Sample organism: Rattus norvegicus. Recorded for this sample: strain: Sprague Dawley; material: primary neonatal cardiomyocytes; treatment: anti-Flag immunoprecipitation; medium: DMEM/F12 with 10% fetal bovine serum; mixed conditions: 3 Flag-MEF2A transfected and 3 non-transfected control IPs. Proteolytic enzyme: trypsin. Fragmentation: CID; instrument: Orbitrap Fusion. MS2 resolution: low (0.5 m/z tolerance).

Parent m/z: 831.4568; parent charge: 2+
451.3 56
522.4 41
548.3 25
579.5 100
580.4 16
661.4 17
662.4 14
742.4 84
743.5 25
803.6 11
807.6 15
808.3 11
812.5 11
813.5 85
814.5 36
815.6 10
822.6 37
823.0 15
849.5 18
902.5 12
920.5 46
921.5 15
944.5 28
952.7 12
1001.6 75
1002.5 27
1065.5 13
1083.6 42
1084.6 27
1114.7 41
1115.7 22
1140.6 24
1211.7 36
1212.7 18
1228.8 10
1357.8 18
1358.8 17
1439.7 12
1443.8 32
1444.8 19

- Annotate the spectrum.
  451.3 -> y1; 522.4 -> y2; 579.5 -> y3; 742.4 -> y4; 813.5 -> y5; 944.5 -> y6; 1001.6 -> y7; 1114.7 -> y8; 548.3 -> b5; 661.4 -> b6; 849.5 -> b8; 920.5 -> b9; 1083.6 -> b10; 1140.6 -> b11; 1211.7 -> b12; 902.5 -> b9-H2O; 1065.5 -> b10-H2O; 822.6 -> precursor-H2O 2+; 580.4 -> y3 M+1; 743.5 -> y4 M+1; 814.5 -> y5 M+1; 921.5 -> b9 M+1; 1002.5 -> y7 M+1; 1084.6 -> b10 M+1; 1115.7 -> y8 M+1; 1212.7 -> b12 M+1

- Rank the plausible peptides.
  1) YSALILGMAYGAK(itraq8) 99%

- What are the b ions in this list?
  b5, b6, b8, b9, b10, b11 and b12.

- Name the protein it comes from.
  ATP synthase F(0) complex subunit e, mitochondrial (Atp5me, P29419), residues 16 to 28.

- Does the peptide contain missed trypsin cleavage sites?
  No missed sites.

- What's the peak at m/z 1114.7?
  It is y8 at m/z 1114.7: the last 8 residues (LGMAYGAK), charge 1+.